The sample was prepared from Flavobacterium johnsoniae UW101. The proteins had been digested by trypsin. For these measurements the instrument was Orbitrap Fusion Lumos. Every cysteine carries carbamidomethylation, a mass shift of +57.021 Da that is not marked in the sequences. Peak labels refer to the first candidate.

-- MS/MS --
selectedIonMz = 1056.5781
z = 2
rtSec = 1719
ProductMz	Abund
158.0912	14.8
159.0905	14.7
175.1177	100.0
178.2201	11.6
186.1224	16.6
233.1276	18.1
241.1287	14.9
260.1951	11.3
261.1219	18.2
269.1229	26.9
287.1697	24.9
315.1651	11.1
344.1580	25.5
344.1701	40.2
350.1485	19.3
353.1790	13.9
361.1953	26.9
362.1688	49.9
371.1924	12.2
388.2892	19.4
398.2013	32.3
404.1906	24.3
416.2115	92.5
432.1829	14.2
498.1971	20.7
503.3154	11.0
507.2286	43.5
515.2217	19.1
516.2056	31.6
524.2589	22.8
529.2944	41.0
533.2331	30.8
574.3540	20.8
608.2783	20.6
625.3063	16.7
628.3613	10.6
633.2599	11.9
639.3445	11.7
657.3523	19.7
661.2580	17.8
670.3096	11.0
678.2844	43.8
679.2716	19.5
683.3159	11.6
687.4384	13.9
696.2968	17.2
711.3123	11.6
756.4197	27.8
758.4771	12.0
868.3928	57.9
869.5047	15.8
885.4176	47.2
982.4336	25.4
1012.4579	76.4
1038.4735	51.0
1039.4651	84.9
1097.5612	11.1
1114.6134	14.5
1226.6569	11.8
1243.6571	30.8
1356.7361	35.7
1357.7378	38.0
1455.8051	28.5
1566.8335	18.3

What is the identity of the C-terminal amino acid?
K, that is, lysine.

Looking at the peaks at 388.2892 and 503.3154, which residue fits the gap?
The gap comes to 115.0262. The residue that fits is aspartate (D), residue mass 115.0269.

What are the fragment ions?
* 260.1951 = y2 +LK
* 388.2892 = y3 +K
* 503.3154 = y4 +D
* 574.3540 = y5 +A
* 687.4384 = y6 +L
* 758.4771 = y7 +A
* 1114.6134 = y10 +NNQ
* 1243.6571 = y11 +E
* 1356.7361 = y12 +I
* 1455.8051 = y13 +V
* 287.1697 = b3 +TGK
* 416.2115 = b4 +E
* 529.2944 = b5 +I
* 657.3523 = b6 +Q
* 756.4197 = b7 +V
* 869.5047 = b8 +I
* 1566.8335 = y14-NH3
* 398.2013 = b4-H2O
* 639.3445 = b6-H2O
* 315.1651 = internal GKE
* 353.1790 = internal EIQ-H2O
* 371.1924 = internal EIQ
* 1357.7378 = y12 isotope

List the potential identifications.
TGKEIQVIENNQALADKLK
Confidence in the match: 99%

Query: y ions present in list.
y2, y3, y4, y5, y6, y7, y10, y11, y12 and y13.